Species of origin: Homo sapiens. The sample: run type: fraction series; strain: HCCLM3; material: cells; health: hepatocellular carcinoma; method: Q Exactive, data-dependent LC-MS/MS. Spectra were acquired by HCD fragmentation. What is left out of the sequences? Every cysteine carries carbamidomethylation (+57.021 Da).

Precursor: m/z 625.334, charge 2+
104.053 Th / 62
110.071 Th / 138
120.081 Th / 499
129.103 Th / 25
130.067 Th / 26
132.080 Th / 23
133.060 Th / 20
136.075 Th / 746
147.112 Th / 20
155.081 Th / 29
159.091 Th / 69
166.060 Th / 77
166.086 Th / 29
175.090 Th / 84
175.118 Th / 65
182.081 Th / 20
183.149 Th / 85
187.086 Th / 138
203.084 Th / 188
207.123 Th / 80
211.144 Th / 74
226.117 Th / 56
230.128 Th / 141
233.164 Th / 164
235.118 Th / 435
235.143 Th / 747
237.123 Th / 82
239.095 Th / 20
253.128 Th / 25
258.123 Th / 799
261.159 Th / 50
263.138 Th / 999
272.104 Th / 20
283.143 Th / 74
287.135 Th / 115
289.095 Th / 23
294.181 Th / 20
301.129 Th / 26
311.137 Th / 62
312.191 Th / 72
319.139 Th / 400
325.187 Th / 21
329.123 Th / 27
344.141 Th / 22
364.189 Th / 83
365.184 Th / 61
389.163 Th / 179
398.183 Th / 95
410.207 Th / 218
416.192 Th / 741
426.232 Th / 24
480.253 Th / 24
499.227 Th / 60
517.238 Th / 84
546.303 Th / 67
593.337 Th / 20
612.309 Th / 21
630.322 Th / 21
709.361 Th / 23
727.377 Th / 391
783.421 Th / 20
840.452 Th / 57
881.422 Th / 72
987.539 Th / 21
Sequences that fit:
1) VYFLPITPHY [99%]
Share of listed intensity explained: 71%; Bond coverage: 8 of 9; Organism: Homo sapiens
Fragment annotation: [(182.08, "y1"), (319.14, "y2"), (416.19, "y3"), (517.24, "y4"), (630.32, "y5"), (727.38, "y6"), (364.19, "y6²⁺"), (840.45, "y7"), (263.14, "b2"), (410.21, "b3"), (301.13, "y2-H2O"), (398.18, "y3-H2O"), (499.23, "y4-H2O"), (612.31, "y5-H2O"), (709.36, "y6-H2O"), (235.14, "a2"), (183.15, "LP-CO internal"), (207.12, "PH-CO internal"), (211.14, "LP internal"), (233.16, "FL-CO internal"), (235.12, "PH internal"), (261.16, "FL internal"), (283.14, "YF-CO internal"), (294.18, "PIT-H2O internal"), (311.14, "YF internal"), (312.19, "PIT internal"), (546.30, "PITPH internal"), (110.07, "immonium H"), (120.08, "immonium F"), (136.08, "immonium Y")]